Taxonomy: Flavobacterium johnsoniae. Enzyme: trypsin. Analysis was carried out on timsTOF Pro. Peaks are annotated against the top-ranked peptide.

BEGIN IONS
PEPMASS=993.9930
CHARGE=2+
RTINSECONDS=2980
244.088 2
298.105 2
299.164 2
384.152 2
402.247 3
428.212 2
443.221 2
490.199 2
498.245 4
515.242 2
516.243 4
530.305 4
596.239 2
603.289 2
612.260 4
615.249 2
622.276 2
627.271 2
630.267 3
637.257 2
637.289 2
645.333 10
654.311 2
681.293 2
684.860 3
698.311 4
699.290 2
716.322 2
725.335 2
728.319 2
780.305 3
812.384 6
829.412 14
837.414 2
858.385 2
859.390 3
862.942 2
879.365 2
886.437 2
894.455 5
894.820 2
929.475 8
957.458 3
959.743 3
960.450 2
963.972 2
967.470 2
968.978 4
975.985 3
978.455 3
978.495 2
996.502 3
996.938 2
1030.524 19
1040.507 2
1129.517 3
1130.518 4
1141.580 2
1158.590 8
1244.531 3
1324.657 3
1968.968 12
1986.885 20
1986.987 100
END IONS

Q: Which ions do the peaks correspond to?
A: 1986.99 is p | 1030.52 is y9 | 829.41 is b8 | 645.33 is y5 | 929.48 is y8 | 1158.59 is y10 | 812.38 is b8-NH3 | 698.31 is b7-H2O | 530.31 is y4 | 957.46 is b9 | 1324.66 is b13-H2O | 402.25 is y3 | 684.86 is y12-NH3++ | 716.32 is b7 | 1040.51 is b10-H2O | 837.41 is y15++ | 1141.58 is y10-NH3 | 699.29 is b7-NH3 | 428.21 is b4 | 515.24 is b5

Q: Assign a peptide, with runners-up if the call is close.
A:
1) EAINSSNIQTGNLDQNLR: 99%

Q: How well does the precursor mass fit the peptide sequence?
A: Against the calculated m/z of 993.9956, the error is -2.6 ppm.

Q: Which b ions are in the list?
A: b4, b5, b7, b8 and b9.